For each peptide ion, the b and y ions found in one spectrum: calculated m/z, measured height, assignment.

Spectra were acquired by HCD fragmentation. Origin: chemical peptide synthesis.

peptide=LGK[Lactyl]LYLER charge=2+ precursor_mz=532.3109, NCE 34
171.11 72 b2
175.12 500 y1
304.16 101 y2
371.23 584 b3
417.25 237 y3
447.26 68 y6^2+
484.31 35 b4
580.31 792 y4
693.39 999 y5
893.51 278 y6
950.53 968 y7

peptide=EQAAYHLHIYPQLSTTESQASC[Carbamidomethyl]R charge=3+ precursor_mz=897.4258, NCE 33
175.12 295 y1
258.11 144 b2
422.18 128 y3
475.73 114 b8^2+
493.22 187 y4
532.27 103 b9^2+
613.80 70 b10^2+
621.28 98 y5
700.30 118 b6
708.31 373 y6
732.84 149 y13^2+
782.90 73 b13^2+
813.39 235 b7
814.37 78 y14^2+
837.35 316 y7
938.40 392 y8
950.45 299 b8
1039.45 425 y9
1063.53 338 b9
1064.52 176 y18^2+
1126.48 999 y10
1146.05 46 y19^2+
1226.60 445 b10
1239.56 543 y11
1367.62 123 y12
1464.67 402 y13
1627.74 149 y14

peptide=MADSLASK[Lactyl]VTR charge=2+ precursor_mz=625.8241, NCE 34
175.12 564 y1
203.08 177 b2
276.17 687 y2
318.11 177 b3
375.24 116 y3
488.24 111 b9^2+
575.35 106 y4
662.38 516 y5
733.42 999 y6
846.50 217 y7
933.54 473 y8
1048.56 578 y9
1119.60 321 y10

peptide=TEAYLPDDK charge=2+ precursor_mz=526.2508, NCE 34
147.11 506 y1
231.10 592 b2
262.14 287 y2
302.13 120 b3
377.17 69 y3
474.22 999 y4
587.30 219 y5
750.37 155 y6
821.40 428 y7

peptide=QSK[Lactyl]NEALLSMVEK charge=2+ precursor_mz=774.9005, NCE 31
147.11 999 y1
216.10 376 b2
276.16 929 y2
375.22 630 y3
416.21 141 b3
506.26 404 y4
522.27 40 b9^2+
530.26 6 b4
567.30 65 y10^2+
593.30 978 y5
667.36 67 y11^2+
701.85 14 b12^2+
706.38 916 y6
730.34 116 b6
819.46 446 y7
890.50 818 y8
956.50 124 b8
1019.54 328 y9
1133.59 456 y10
1333.70 204 y11
1402.69 77 b12
1420.74 97 y12

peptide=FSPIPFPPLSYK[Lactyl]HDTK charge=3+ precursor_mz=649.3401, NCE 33
147.11 48 y1
235.11 84 b2
248.16 119 y2
332.16 16 b3
363.19 19 y3
500.25 35 y4
532.27 12 y8^2+
580.80 134 y9^2+
629.33 999 y10^2+
689.37 11 b6
700.36 28 y5
702.86 20 y11^2+
751.39 27 y12^2+
863.43 26 y6
950.46 69 y7
1063.54 52 y8
1160.59 174 y9
1257.65 216 y10
1501.77 18 y12

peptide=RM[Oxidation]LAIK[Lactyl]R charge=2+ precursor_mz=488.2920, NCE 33
175.12 999 y1
304.14 33 b2
375.24 80 y2
401.24 23 b6^2+
410.24 16 y6^2+
417.23 15 b3
559.36 224 y4
601.35 317 b5
672.44 463 y5
801.47 152 b6
819.48 172 y6

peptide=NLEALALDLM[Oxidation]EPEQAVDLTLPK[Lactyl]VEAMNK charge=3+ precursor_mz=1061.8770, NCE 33
147.11 66 y1
228.13 272 b2
261.16 89 y2
357.18 156 b3
392.20 53 y3
428.21 266 b4
463.23 138 y4
494.76 178 y8^2+
541.30 134 b5
551.30 43 y9^2+
592.28 169 y5
612.34 173 b6
691.34 124 y6
725.42 83 b7
840.45 79 b8
891.46 32 y7
953.53 45 b9
988.51 999 y8
1100.57 39 b10
1101.60 205 y9
1202.64 151 y10
1229.61 47 b11
1315.73 69 y11
1430.76 163 y12
1455.70 22 b13
1529.82 41 y13

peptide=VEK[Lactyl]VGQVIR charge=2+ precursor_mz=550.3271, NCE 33
175.12 135 y1
229.12 137 b2
288.20 65 y2
387.27 74 y3
429.23 333 b3
436.27 74 y7^2+
500.79 8 y8^2+
515.33 58 y4
528.30 15 b4
572.35 999 y5
671.42 817 y6
713.38 13 b6
871.54 677 y7
1000.58 128 y8

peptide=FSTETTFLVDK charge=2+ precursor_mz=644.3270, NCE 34
147.11 302 y1
235.11 430 b2
262.14 643 y2
336.16 36 b3
361.21 579 y3
474.29 495 y4
621.36 430 y5
722.41 477 y6
823.46 999 y7
952.50 479 y8
1053.55 735 y9
1140.58 519 y10